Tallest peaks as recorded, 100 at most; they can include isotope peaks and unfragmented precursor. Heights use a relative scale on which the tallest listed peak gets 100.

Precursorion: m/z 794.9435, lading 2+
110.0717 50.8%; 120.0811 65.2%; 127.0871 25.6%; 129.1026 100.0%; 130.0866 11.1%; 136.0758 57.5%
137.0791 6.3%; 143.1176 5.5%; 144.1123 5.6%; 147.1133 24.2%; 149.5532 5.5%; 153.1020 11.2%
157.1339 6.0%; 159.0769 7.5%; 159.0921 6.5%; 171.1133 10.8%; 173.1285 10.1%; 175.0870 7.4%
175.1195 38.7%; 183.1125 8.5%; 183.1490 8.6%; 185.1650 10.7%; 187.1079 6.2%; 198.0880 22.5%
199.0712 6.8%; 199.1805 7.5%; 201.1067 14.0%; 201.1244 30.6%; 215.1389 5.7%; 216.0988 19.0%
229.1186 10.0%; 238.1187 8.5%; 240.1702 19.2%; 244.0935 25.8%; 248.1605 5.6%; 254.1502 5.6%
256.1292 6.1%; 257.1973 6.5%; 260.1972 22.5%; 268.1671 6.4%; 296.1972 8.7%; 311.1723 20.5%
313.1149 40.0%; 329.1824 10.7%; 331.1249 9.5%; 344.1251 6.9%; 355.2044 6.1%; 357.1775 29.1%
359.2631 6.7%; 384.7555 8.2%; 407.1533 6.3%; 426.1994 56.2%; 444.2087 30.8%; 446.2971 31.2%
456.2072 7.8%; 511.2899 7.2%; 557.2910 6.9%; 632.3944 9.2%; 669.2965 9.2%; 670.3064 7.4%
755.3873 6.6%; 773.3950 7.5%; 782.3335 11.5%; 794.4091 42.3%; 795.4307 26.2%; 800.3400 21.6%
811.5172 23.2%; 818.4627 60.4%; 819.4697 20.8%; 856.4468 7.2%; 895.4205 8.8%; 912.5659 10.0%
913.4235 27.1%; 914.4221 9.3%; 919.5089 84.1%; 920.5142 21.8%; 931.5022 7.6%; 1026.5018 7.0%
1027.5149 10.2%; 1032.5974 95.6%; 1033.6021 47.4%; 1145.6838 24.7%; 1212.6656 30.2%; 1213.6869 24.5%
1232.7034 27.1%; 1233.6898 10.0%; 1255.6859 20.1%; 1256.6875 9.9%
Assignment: IDQSILTGESVSVLK 99%
Mods: none | Intensity explained: 47% | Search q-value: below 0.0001 | Protein: P-type Ca(2+) transporter (DPMN_011761, A0A9D4N6R8) | Precursor neutral mass: 1587.872 Da
Peak identities: 129.1026: y1-H2O+, 130.0866: y1-NH3+, 147.1133: y1+, 201.1244: a2+, 229.1186: b2+, 260.1972: y2+, 313.1149: internal-DQS-H2O, 329.1824: a3+, 331.1249: internal-DQS, 357.1775: b3+, 359.2631: y3+, 426.1994: b4-H2O+, 444.2087: b4+, 446.2971: y4+, 557.2910: b5+, 632.3944: y6+, 818.4627: y8+, 819.4697: y8+ isotope, 919.5089: y9+, 920.5142: y9+ isotope, 1026.5018: b10-H2O+, 1032.5974: y10+, 1033.6021: y10+ isotope, 1145.6838: y11+, 1232.7034: y12+

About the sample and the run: The sample derives from Dreissena polymorpha. The digest was prepared with trypsin. Acquired on Q Exactive HF.